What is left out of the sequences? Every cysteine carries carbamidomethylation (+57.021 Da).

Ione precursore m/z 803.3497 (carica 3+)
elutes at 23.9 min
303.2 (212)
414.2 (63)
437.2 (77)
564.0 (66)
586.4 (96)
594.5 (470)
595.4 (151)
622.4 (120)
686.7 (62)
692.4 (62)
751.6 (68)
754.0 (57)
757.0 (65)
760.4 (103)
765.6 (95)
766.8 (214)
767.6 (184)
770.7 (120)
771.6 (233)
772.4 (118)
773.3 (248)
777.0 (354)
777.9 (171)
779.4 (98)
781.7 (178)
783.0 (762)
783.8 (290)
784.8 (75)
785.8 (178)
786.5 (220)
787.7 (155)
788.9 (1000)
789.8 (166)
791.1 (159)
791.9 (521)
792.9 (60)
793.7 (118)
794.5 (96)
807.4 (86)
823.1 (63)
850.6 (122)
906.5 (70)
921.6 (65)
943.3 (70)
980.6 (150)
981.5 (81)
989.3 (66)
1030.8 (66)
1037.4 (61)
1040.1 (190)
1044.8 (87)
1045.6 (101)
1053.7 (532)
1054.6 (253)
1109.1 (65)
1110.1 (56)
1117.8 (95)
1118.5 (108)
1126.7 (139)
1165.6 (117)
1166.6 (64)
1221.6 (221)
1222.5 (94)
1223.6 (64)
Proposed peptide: RYEGGEDVLSDGAVATSSCEQR plus a sodium ion in place of a proton (+21.982 Da), site not determined
Confidence: 90%
Protein match: Uncharacterized protein (Tb05.1P6.750, Q57ZP8) | Protein positions: 497-518 | Neutral mass: 2407.027 Da
Fragment ions: {"b20(2+)": 1053.7, "b15(2+)": 771.6, "y2": 303.2, "y21(2+)": 1126.7, "b11(2+)": 622.4, "y11": 1165.6, "b7": 807.4, "b8": 906.5, "b19(2+)": 989.3, "y11 iso1": 1166.6, "y3-H2O": 414.2, "b6": 692.4, "y9": 1037.4}

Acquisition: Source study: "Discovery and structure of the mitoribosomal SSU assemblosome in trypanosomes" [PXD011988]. Sample source (organism): Trypanosoma brucei brucei TREU927. Recorded for this sample: strain: TREU927; material: affinity-purified mitoribosomal small subunit assembly intermediate. The sample was digested using trypsin. The experiment used LTQ Orbitrap Elite as its mass spectrometer. Expect fragment mass errors of up to 0.5 m/z.